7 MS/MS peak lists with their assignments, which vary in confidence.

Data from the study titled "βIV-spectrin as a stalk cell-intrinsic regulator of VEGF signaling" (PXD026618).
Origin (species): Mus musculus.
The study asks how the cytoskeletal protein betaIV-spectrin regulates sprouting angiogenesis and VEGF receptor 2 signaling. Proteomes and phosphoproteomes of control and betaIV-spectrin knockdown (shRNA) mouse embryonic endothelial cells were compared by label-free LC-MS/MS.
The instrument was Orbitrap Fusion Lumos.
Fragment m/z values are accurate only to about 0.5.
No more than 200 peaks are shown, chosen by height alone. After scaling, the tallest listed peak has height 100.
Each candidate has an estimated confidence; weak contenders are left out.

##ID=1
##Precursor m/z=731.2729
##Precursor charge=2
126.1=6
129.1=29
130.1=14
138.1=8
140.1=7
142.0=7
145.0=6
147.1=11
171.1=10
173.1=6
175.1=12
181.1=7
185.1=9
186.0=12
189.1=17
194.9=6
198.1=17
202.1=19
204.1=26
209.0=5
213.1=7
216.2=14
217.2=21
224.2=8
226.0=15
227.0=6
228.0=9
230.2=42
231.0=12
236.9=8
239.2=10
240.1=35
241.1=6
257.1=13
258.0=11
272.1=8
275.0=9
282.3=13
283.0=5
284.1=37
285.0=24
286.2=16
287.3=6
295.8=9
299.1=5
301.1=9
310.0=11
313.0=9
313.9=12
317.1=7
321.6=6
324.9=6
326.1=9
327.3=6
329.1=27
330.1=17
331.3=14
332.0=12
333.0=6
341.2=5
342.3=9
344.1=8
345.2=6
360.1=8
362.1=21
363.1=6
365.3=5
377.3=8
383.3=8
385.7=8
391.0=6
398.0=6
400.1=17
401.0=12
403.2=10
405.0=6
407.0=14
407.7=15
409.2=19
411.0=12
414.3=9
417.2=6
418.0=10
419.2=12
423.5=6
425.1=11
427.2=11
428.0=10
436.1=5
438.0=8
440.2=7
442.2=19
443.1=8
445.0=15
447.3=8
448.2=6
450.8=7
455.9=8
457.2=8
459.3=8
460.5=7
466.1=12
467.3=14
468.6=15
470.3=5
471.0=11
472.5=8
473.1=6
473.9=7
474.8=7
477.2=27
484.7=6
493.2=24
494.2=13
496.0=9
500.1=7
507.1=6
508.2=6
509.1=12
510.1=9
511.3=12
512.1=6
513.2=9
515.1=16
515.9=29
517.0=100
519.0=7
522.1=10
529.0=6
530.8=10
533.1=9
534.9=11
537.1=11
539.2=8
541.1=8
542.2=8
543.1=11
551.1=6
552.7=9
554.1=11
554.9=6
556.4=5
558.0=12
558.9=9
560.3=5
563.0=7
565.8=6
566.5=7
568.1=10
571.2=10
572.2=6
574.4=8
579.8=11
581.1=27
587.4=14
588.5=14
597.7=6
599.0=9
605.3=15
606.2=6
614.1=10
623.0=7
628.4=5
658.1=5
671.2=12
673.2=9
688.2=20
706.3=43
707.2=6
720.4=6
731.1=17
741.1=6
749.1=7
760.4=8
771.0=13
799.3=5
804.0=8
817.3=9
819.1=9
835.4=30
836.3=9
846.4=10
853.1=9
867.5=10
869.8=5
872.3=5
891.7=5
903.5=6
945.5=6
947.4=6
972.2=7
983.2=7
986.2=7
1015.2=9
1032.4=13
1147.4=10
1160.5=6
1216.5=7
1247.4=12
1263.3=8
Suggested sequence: TDDS[+79.9663]QETQDSQK (85%); or TDDSQET[+79.9663]QDSQK (10%)
Bonds covered: 9 of 11
Measured neutral mass: 1460.531 Da
Residues the ladder does not order: T1-D2, S4-Q5
Marked peaks for the first candidate: y1-H2O (129.1); y1 (147.1); a2 (189.1); b2 (217.2); y2-H2O (257.1); y2 (275.0); b3 (332.0); y3 (362.1); y3 13C (363.1); y4 (477.2); y9-H3PO4++ (517.0); y5 (605.3); y5 13C (606.2); y6-H2O (688.2); y6 (706.3); y6 13C (707.2); y7-H2O (817.3); y7 (835.4); y7 13C (836.3); y9-H3PO4 (1032.4); y10-H3PO4 (1147.4)

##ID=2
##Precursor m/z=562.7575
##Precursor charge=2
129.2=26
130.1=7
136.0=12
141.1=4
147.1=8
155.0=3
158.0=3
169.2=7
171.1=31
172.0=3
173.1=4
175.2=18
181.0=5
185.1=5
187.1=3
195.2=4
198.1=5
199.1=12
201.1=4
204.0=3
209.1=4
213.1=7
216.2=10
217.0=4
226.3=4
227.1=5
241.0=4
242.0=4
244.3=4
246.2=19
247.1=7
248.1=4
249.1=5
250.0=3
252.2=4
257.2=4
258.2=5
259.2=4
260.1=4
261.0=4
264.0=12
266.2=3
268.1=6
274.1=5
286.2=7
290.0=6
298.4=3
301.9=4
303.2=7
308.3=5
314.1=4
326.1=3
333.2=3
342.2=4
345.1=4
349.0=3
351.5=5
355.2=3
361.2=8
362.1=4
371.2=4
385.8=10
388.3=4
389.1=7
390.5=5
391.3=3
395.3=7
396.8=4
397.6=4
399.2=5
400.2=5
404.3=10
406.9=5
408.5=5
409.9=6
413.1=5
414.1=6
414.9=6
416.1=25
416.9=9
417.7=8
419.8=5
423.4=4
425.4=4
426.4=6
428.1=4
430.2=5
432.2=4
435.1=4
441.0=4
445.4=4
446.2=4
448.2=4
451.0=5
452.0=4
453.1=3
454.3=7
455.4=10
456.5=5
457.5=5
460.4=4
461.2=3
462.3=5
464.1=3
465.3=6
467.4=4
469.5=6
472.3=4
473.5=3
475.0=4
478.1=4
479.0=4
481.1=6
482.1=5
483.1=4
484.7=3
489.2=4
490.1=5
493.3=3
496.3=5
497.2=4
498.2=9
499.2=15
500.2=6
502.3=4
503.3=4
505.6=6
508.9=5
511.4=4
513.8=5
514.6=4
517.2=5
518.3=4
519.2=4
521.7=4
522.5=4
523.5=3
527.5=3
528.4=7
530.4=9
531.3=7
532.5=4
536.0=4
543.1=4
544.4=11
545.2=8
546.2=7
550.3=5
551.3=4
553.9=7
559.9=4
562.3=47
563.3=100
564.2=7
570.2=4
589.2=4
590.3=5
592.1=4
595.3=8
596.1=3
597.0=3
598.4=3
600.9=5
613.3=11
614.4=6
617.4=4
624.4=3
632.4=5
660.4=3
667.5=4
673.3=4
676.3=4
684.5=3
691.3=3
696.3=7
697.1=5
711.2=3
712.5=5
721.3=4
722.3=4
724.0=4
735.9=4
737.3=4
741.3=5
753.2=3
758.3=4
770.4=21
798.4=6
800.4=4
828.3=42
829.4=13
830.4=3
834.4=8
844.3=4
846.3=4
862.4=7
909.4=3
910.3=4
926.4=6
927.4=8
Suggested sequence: VVSQS[+79.9663]QPGSR (95%)
Bonds covered: 6 of 9
Measured neutral mass: 1123.500 Da
Residues the ladder does not order: P7-S9
Marked peaks: y1-NH3 (158.0); a2 (171.1); y1 (175.2); b2 (199.1); a3 (258.2); b3 (286.2); b4 (414.1); y4 (416.1); y5 (544.4); precursor-H2O++ (553.9); y6-H3PO4 (613.3); b6-H2O (691.3); y6 (711.2); y7-H3PO4 (741.3); y8-H3PO4 (828.3); y8-H3PO4 13C (829.4); y8 (926.4)

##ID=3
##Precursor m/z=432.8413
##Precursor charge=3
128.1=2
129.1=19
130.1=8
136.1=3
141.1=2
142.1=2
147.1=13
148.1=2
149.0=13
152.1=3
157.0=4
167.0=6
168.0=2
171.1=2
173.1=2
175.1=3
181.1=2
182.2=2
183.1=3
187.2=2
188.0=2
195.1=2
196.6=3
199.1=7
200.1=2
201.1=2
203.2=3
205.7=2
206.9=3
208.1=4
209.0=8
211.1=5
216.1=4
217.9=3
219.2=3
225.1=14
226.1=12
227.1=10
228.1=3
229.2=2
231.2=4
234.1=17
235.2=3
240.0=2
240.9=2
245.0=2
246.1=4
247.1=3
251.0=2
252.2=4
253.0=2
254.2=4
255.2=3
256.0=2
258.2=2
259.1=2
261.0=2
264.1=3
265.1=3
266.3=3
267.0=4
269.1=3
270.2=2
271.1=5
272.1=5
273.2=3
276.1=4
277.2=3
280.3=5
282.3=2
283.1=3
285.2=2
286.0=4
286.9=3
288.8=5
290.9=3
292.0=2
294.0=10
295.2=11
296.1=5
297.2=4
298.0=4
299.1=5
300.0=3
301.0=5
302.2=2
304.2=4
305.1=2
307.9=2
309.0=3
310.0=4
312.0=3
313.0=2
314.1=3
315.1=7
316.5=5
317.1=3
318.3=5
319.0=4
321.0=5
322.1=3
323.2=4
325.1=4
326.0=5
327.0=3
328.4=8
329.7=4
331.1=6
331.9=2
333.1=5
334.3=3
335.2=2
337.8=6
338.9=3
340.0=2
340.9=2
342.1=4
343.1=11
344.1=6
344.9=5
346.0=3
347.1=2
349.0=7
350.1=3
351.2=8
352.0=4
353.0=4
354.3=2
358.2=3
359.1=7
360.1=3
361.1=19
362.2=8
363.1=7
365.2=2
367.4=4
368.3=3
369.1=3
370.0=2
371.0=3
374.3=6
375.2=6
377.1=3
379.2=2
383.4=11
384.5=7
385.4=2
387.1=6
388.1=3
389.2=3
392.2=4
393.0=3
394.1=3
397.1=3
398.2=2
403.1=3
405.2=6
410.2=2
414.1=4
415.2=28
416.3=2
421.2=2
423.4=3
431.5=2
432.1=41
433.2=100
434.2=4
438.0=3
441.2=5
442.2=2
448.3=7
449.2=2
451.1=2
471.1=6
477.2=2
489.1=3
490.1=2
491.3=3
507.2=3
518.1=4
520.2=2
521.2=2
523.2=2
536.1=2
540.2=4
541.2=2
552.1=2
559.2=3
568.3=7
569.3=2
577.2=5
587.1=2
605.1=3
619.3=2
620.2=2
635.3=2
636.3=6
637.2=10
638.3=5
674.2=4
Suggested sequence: SHSGSS[+79.9663]PEVDSK (50%); or SHSGS[+79.9663]SPEVDSK (40%); or SHS[+79.9663]GSSPEVDSK (5%)
Measured neutral mass: 1295.502 Da
Marked peaks for the first candidate: y1-H2O (129.1); y1 (147.1); b2 (225.1); y2 (234.1); b7++ (361.1); y7++ (421.2); y4 (448.3); y4 13C (449.2); y5 (577.2)

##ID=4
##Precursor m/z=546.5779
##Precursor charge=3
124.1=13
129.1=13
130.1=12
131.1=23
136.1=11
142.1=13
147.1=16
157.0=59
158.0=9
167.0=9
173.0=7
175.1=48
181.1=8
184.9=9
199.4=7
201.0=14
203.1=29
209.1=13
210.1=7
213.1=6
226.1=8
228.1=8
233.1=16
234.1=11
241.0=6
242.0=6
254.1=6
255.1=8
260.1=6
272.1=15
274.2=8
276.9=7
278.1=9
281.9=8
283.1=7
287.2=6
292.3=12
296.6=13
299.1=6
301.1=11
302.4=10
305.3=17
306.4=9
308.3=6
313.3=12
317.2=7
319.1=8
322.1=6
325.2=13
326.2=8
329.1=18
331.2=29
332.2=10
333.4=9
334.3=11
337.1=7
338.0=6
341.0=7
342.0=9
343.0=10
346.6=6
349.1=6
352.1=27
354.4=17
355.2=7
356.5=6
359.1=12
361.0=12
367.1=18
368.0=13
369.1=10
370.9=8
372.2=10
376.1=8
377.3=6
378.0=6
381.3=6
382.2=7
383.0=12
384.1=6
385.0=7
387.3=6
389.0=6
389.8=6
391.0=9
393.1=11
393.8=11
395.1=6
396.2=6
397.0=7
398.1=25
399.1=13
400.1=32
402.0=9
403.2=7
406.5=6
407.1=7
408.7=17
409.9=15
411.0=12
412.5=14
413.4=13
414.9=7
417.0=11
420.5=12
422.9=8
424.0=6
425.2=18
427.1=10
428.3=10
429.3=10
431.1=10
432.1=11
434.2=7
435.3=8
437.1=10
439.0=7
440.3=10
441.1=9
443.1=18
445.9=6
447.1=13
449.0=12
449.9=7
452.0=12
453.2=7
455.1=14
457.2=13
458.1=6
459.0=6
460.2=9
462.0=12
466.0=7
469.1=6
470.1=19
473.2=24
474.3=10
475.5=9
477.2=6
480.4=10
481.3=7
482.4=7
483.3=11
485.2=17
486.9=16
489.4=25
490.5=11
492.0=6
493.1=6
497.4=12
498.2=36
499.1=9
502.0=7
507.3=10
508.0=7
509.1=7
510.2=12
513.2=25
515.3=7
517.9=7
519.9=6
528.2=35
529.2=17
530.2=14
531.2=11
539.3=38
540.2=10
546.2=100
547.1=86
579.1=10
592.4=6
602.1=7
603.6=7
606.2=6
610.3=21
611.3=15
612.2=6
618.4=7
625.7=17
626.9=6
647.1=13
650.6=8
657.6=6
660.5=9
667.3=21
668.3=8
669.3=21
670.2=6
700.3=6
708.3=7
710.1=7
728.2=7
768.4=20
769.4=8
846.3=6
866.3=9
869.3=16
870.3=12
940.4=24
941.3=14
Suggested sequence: SDPYHATTGPLS[+79.9663]PSK (85%); or SDPYHATTGPLSPS[+79.9663]K (10%)
Bonds covered: 5 of 14
Measured neutral mass: 1636.712 Da
Residues the ladder does not order: S1-D2, P3-G9, P10-L11, P13-S14
Marked peaks for the first candidate: immonium Y (136.1); y1 (147.1); a2 (175.1); b2 (203.1); y3 (331.2); y4 (498.2); y4 13C (499.1); y6-H3PO4 (610.3); y6 (708.3)

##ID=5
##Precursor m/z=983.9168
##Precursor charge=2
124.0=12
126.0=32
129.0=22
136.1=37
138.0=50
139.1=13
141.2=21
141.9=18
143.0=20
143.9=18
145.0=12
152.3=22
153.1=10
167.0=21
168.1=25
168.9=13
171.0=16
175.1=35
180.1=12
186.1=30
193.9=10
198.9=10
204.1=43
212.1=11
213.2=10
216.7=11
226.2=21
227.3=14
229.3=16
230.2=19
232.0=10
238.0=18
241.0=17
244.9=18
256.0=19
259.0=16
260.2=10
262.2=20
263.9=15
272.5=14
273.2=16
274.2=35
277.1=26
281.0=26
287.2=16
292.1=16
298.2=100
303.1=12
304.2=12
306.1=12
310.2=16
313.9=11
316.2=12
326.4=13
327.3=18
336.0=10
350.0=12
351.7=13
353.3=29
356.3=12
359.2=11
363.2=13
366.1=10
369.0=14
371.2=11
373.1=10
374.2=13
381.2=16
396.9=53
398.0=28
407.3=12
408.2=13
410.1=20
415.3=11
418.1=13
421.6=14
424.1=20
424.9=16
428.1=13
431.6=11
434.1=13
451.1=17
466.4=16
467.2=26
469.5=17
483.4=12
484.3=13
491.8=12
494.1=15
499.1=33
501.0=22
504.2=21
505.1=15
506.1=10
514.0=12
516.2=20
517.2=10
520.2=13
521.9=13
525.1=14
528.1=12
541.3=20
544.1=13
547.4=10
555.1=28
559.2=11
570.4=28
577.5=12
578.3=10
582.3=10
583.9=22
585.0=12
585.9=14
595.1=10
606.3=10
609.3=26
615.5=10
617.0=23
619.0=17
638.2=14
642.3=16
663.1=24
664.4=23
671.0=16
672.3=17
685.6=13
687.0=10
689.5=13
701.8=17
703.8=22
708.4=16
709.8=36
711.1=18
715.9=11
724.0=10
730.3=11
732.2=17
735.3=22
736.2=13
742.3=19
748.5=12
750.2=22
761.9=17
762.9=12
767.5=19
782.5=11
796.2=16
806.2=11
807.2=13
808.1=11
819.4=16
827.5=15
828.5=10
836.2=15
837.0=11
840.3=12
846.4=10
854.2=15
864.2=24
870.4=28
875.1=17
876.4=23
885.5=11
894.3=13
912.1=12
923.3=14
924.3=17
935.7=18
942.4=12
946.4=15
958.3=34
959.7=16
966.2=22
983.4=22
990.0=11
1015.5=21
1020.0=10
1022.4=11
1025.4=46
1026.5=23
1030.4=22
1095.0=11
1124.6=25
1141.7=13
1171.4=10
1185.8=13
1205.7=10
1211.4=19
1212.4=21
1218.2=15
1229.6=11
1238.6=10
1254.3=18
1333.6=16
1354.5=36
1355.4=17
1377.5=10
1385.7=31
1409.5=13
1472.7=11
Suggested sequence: LDS[+79.9663]VSSSSVTSSSFPEDR (50%); or LDSVS[+79.9663]SSSVTSSSFPEDR (35%); or LDSVSS[+79.9663]SSVTSSSFPEDR (5%); or LDSVSSS[+79.9663]SVTSSSFPEDR (5%)
Measured neutral mass: 1965.819 Da
Marked peaks for the first candidate: y1 (175.1); b2 (229.3); b3-H3PO4 (298.2); a4 (467.2); b5-H3PO4 (484.3); y4 (516.2); b5 (582.3); b9 (942.4); y9 (1025.4); y9 13C (1026.5); y10 (1124.6); y13 (1385.7); y14 (1472.7)

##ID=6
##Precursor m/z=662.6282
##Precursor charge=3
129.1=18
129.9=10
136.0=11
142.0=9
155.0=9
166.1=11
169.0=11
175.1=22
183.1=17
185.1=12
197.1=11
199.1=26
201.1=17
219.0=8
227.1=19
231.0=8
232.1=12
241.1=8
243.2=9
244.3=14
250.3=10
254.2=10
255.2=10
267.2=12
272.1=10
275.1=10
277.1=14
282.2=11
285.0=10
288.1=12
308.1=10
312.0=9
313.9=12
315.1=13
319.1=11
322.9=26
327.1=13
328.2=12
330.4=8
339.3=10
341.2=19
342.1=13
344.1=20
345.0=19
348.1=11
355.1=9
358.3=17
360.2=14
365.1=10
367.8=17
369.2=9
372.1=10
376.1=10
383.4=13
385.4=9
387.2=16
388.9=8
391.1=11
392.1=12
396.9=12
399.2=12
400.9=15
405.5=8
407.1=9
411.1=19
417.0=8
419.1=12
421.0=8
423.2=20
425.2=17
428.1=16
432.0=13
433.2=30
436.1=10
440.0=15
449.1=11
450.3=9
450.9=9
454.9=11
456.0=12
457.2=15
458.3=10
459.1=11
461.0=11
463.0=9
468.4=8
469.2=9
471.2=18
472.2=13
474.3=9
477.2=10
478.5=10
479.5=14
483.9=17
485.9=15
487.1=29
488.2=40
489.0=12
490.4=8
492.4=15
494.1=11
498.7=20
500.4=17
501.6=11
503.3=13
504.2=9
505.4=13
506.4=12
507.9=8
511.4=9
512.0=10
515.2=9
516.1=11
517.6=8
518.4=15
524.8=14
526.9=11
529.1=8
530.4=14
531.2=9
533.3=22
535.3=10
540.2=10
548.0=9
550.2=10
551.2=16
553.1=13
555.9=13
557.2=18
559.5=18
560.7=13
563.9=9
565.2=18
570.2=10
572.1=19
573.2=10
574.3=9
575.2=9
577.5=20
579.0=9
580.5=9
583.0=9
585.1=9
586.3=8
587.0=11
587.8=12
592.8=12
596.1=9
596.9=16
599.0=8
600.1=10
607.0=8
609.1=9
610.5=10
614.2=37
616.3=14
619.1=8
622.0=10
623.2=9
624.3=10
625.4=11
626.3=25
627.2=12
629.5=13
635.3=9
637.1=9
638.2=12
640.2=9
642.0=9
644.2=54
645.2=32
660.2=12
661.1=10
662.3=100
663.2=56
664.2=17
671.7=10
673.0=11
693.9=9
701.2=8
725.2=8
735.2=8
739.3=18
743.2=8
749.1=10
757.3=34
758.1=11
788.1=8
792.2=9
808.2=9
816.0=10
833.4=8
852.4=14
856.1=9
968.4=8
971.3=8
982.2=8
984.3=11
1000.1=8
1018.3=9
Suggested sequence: not identified
Measured neutral mass: 1984.863 Da

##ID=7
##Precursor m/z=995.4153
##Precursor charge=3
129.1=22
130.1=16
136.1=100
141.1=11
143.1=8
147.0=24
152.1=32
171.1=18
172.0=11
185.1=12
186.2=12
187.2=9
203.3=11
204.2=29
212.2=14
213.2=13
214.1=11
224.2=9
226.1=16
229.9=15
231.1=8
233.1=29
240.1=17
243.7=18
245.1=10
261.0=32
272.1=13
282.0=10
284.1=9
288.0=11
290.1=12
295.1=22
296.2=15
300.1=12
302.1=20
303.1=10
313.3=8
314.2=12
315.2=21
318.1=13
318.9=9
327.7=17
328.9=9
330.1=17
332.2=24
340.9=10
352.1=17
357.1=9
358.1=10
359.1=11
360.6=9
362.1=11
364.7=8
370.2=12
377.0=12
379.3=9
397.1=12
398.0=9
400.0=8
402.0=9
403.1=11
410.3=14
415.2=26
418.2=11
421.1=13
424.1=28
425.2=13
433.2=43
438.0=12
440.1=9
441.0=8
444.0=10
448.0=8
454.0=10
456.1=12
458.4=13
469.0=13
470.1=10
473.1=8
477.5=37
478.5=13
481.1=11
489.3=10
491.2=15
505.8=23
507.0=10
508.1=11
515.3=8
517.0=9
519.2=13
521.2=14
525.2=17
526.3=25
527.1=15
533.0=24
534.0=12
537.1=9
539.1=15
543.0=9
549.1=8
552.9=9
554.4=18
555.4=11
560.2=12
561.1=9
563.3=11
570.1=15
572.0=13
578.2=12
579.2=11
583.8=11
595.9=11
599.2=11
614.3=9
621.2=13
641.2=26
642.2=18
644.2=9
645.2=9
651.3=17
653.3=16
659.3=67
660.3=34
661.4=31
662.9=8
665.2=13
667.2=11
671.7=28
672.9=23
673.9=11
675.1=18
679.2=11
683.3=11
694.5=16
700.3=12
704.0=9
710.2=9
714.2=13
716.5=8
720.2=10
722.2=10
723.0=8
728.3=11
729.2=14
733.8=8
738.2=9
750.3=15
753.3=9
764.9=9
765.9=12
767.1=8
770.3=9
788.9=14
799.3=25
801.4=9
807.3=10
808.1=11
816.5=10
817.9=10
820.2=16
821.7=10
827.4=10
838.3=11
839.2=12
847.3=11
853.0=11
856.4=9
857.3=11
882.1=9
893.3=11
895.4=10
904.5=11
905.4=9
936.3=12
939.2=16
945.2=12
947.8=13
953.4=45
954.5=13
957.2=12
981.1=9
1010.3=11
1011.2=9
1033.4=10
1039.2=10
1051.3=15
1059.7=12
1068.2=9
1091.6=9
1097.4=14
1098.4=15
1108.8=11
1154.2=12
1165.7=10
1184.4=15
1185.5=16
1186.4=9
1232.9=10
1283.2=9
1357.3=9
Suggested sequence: unknown
Measured neutral mass: 2983.224 Da